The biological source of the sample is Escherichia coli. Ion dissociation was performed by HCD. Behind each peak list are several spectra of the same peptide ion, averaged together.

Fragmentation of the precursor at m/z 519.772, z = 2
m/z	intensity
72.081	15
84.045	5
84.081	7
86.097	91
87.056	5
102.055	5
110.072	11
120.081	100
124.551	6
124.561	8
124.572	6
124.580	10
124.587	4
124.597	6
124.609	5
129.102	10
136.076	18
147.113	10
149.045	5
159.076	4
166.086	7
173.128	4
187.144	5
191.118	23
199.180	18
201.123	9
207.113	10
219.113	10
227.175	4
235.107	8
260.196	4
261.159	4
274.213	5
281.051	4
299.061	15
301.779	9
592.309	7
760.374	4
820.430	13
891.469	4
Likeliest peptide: FASSRPNIF - 0.99
Formula: C48H71N13O13
Intensity explained: 53%
Cleavages seen: 4 of 8
Protein: Putative glutamate--cysteine ligase 2 (ybdK, P77213)
Order not shown by the fragments: S3-N7
Assigned peaks:
imm. L/I: 86.10
imm. N: 87.06
imm. F: 120.08
int AS: 159.08
y1+: 166.09
a2+: 191.12
b2+: 219.11
y2-H2O+: 261.16
b7+: 760.37
y7+: 820.43
y8+: 891.47